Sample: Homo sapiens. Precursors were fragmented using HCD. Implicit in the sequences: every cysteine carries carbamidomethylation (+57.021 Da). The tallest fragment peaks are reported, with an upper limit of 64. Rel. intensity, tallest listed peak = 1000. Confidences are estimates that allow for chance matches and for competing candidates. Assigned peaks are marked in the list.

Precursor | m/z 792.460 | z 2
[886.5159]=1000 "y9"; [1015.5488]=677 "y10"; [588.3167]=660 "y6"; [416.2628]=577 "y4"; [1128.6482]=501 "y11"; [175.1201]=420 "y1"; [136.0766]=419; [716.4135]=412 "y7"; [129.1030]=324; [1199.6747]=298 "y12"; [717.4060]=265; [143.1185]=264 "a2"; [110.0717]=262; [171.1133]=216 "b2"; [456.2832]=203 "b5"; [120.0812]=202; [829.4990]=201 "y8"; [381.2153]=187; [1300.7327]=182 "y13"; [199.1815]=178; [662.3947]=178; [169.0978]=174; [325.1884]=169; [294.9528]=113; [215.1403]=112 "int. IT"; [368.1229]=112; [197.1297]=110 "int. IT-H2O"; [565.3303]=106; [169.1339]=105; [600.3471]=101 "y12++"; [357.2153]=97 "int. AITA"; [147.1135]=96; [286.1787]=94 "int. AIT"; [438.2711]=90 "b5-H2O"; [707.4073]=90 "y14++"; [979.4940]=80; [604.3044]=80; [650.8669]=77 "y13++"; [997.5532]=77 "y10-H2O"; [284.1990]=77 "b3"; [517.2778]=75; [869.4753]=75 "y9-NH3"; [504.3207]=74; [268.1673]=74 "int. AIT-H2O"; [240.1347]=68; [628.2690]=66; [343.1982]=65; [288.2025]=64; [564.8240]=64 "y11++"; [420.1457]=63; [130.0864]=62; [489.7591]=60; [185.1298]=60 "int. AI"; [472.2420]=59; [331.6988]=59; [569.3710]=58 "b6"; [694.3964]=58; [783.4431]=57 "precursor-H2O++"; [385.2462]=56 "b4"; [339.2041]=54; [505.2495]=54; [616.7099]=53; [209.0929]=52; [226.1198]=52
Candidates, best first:
- VAITALEGLKGDLAGR, confident, 99%
Modifications: none; Formula: C69H122N20O22; Monoisotopic mass: 1582.9043 Da; Explained intensity: 63%; Species: Homo sapiens; Observed mass: 1582.905 Da